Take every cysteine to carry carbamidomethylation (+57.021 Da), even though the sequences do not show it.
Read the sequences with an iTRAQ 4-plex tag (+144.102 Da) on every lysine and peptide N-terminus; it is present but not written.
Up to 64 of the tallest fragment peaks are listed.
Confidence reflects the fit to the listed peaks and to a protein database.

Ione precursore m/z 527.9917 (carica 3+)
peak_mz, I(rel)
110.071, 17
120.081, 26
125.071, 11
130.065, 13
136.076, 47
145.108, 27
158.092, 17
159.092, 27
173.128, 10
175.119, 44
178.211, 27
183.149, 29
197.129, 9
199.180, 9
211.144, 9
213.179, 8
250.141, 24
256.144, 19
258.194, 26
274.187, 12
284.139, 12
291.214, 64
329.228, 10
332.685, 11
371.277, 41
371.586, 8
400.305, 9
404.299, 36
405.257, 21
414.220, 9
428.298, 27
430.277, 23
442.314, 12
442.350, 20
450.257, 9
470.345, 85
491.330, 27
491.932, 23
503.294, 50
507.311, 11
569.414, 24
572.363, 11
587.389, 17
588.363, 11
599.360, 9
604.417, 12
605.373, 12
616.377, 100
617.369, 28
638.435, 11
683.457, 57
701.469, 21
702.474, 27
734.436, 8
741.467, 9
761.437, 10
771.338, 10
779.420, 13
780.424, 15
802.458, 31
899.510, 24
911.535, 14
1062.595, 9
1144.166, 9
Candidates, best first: {"LLVVNPWLTQVR": "99%"}
Molecular formula: C72[13C]3H124N19[15N]O17; Precursor error: +0.5 ppm; Intensity explained: 44%; Bonds covered: 10 of 11; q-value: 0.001; Protein match: Low-density lipoprotein receptor-related protein 2 (Lrp2, A2ARV4); Taxon: Mus musculus; Measured neutral mass: 1580.953 Da; Order not shown by the fragments: T9-Q10
Identified fragments: {"145.11": "whole tag", "158.09": "y1-NH3", "159.09": "immonium W", "175.12": "y1", "256.14": "int. PW-CO", "258.19": "b1", "274.19": "y2", "284.14": "int. PW", "371.28": "b2", "442.35": "a3", "450.26": "y7++", "470.35": "b3", "503.29": "y4", "569.41": "b4", "616.38": "y5", "683.46": "b5", "802.46": "y6", "899.51": "y7"}

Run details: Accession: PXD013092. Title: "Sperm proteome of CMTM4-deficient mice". Derived from Mus musculus. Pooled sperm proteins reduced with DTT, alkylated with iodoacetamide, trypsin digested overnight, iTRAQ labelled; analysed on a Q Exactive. The sample: material: sperm; itraq mix: Cmtm4 knockout and wild type. Proteins were cut into peptides with trypsin. The mass spectrometer used for acquisition was Q Exactive.